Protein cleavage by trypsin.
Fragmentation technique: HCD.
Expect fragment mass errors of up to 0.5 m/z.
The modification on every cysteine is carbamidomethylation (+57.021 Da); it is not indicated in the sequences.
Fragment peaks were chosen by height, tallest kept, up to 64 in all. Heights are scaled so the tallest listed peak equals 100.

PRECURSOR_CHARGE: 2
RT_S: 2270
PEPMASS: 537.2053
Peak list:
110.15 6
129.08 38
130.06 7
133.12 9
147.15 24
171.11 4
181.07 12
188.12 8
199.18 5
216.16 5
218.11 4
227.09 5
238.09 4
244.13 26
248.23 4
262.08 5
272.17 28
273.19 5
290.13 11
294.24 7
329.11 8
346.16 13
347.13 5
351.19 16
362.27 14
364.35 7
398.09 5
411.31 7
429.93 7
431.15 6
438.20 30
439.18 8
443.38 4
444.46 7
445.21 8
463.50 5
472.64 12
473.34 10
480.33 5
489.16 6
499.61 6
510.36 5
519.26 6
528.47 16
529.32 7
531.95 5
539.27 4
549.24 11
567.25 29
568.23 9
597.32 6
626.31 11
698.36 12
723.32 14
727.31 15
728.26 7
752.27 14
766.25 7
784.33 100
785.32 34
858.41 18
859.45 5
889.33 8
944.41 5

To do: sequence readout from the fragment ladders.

The 2+ precursor at m/z 537.2053 corresponds to a neutral mass of 1072.396 Da.

Reading from the C-terminal end, the y series starts at water plus a proton (19.018):
y1 147.15: +128.13 = K/Q
y2 294.24: +147.09 = F
y3 351.19: +56.95 = G
y4 438.20: +87.01 = S
y5 567.25: +129.05 = E
y6 727.31: +160.06 = C(+57.02)
y7 784.33: +57.02 = G
y8 944.41: +160.08 = C(+57.02)
The whole peptide (MH+) lies 128.99 above the last y ion, matching E

The b ions, taken from the N-terminus, build up from a proton (1.007):
b2 290.13: +289.12 = possibly C(+57.02) + E (order not shown)
b3 347.13: +57.00 = G
b(n) 723.32: +376.19 = a gap, not read here
Step from the last b ion to MH+ less water: 332.07 = a gap, not read here

matched_peptide = ECGCESGFK; calculated_mass = 1072.395 Da. The steps do not tell K from Q, so the letters chosen there are not shown by the ladders.

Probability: 99%
Identified fragments: 129.08 -> y1-H2O, 147.15 -> y1, 262.08 -> a2, 272.17 -> b2-H2O, 290.13 -> b2, 294.24 -> y2, 329.11 -> b3-H2O, 347.13 -> b3, 351.19 -> y3, 364.35 -> y6 2+, 438.20 -> y4, 439.18 -> y4 iso1, 472.64 -> y8 2+, 489.16 -> b4-H2O, 528.47 -> precursor-H2O 2+, 549.24 -> y5-H2O, 567.25 -> y5, 568.23 -> y5 iso1, 723.32 -> b6, 727.31 -> y6, 728.26 -> y6 iso1, 752.27 -> a7, 766.25 -> y7-H2O, 784.33 -> y7, 785.32 -> y7 iso1, 944.41 -> y8